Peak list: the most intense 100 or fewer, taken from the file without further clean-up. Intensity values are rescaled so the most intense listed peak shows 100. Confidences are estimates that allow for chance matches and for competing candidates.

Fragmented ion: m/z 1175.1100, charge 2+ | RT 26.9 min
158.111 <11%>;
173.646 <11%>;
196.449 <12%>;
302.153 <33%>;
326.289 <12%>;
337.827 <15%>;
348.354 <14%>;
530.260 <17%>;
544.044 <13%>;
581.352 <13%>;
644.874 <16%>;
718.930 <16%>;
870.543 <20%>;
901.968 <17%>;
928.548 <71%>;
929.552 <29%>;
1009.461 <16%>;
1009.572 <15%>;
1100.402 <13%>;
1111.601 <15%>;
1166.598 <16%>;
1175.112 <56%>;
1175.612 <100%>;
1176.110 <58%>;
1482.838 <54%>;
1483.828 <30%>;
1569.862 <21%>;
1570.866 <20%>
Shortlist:
  AVMVEYSSPNTNKPLHLGHVR 90%
Calculated mass: 2348.2059 Da
Explained intensity: 69%
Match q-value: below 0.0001
Species: Flavobacterium johnsoniae
Observed mass: 2348.205 Da
Stretches of unproven order: A1-M3, V4-E5, Y6-S7, P9-K13, P14-H16, L17-R21
Identified fragments:
| m/z | ion |
|---|---|
| 302.153 | b3+ |
| 530.260 | b5+ |
| 581.352 | y5+ |
| 901.968 | y16-NH3++ |
| 928.548 | y8+ |
| 929.552 | y8+ isotope |
| 1166.598 | p-NH3++ |
| 1175.112 | p++ |
| 1175.612 | p++ isotope |
| 1176.110 | p++ 2nd isotope |
| 1482.838 | y13+ |
| 1569.862 | y14+ |
| 1570.866 | y14+ isotope |

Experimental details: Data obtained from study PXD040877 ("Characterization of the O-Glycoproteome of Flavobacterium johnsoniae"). In terms of species, the sample is from Flavobacterium johnsoniae UW101. Recorded for this sample: strain: UW101; extract: SDS-PAGE gel bands, trypsin digest. Enzyme used for proteolysis: trypsin. Spectra from Orbitrap Fusion Lumos.